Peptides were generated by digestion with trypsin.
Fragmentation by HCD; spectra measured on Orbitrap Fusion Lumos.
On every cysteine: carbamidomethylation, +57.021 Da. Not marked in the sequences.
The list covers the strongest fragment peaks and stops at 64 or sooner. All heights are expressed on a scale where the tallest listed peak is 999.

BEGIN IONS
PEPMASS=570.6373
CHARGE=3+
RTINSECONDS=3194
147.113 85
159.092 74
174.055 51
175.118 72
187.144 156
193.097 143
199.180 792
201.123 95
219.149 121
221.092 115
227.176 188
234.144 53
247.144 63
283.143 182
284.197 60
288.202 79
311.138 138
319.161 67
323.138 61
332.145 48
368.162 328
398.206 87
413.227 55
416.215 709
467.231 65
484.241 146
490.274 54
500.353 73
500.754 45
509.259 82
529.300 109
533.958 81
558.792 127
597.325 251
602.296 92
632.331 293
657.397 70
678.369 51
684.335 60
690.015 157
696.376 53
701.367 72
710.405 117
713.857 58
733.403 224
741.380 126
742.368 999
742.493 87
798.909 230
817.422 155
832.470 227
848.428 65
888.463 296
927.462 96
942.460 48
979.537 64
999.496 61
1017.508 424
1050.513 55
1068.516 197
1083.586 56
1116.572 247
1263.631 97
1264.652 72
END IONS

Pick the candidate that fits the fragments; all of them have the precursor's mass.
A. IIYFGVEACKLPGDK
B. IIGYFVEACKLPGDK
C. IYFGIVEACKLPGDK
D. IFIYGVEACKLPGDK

IIGYFVEACKLPGDK, listed as B. Per candidate, the matched b and y ions number 15 for A, 19 for B, 13 for C and 13 for D.

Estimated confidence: very high, 99%
Annotated peaks:
m/z 147.113: y1
m/z 193.097: int GY-CO
m/z 199.180: a2
m/z 219.149: int FV-CO
m/z 221.092: int GY
m/z 227.176: b2
m/z 247.144: int FV
m/z 283.143: int YF-CO
m/z 284.197: b3
m/z 311.138: int YF
m/z 319.161: y3
m/z 368.162: int GYF
m/z 398.206: y4-H2O
m/z 416.215: y4
m/z 467.231: int GYFV
m/z 509.259: y9 2+
m/z 529.300: y5
m/z 558.792: y10 2+
m/z 632.331: y11 2+
m/z 657.397: y6
m/z 696.376: b12 2+
m/z 713.857: y12 2+
m/z 742.368: y13 2+
m/z 798.909: y14 2+
m/z 817.422: y7
m/z 888.463: y8
m/z 999.496: y9-H2O
m/z 1017.508: y9
m/z 1116.572: y10
m/z 1263.631: y11